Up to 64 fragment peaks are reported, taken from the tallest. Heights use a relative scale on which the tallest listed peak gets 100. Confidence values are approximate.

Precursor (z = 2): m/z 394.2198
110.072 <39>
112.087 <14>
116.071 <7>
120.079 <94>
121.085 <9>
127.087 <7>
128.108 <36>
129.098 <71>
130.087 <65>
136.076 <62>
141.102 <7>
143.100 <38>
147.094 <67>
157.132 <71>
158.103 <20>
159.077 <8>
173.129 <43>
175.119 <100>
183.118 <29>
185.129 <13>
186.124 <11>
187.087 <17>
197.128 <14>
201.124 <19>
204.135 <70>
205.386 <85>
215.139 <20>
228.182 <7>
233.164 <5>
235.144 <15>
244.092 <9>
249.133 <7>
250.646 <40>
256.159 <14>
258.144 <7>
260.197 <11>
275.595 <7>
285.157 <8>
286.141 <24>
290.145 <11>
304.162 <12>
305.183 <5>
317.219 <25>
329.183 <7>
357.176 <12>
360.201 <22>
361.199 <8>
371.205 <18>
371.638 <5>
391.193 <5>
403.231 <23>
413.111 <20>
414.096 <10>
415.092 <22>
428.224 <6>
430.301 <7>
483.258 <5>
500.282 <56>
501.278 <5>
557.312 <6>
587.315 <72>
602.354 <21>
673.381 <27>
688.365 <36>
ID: VTSPLDR (high, 99%)
Mods: none; Molecular formula: C33H58N10O12; Theoretical neutral mass: 786.4236 Da; Precursor mass error: +1.9 ppm; Share of listed intensity explained: 28%; From protein: DNA-directed RNA polymerase subunit beta (PF1564, Q8U0M3); Taxon: Pyrococcus furiosus
Matched peaks:
175.119 y1
587.315 y5
500.282 y4
173.129 a2
250.646 y4++
688.365 y6
286.141 internal TSP
403.231 y3
201.124 b2
112.087 Imm-R-NH3
290.145 y2
285.157 y5-H2O++
483.258 y4-NH3

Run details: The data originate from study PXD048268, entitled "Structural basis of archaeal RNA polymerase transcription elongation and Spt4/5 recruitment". The sample was sourced from Pyrococcus furiosus. The sample: material: His-tag affinity eluate from cell lysate; genotype: His-tagged rpoD (RNA polymerase subunit D); treatment: pulldown bait: His-tagged RNA polymerase; time: 12 hours growth; medium: half-strength SME with yeast extract, peptone, pyruvate; setting: 95 °C, anaerobic. Protease: trypsin. MS used: Q Exactive HF.